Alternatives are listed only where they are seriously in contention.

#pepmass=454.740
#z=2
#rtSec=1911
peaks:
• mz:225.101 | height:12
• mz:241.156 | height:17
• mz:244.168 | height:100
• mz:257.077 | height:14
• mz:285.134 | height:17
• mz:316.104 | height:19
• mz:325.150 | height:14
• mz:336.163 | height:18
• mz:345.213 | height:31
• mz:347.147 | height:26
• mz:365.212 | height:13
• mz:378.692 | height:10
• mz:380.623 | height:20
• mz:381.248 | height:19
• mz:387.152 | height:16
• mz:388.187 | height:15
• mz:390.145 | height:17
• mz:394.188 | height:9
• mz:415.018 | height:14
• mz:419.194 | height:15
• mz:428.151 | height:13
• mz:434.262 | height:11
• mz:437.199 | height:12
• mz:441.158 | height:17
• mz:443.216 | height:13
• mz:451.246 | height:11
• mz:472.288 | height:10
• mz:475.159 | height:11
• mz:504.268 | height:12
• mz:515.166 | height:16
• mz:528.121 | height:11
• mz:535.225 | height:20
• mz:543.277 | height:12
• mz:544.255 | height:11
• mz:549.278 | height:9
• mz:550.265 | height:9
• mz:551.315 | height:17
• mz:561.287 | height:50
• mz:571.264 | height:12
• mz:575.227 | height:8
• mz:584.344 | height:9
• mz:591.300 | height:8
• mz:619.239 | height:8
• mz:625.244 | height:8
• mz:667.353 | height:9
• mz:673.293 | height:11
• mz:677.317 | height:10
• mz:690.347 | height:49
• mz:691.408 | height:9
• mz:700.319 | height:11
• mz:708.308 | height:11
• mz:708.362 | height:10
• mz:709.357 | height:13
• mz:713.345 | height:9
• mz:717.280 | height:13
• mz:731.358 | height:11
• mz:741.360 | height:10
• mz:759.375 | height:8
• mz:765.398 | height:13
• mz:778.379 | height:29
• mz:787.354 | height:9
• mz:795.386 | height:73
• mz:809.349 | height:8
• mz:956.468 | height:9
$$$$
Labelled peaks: 244.168 (y2) | 345.213 (y3) | 443.216 (y4-17) | 543.277 (y5-18) | 544.255 (y5-17) | 561.287 (y5) | 690.347 (y6-18) | 708.362 (y6) | 795.386 (y7)
Assignment: LSFTDTPK [95%]
Molecular formula: C41H65N9O14
Calculated mass: 907.4651 Da
Share of listed intensity explained: 33%
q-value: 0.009
Stretches of unproven order: T4-D5, P7-K8

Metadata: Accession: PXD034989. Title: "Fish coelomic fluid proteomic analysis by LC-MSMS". The protease here was trypsin. MS used: timsTOF Pro.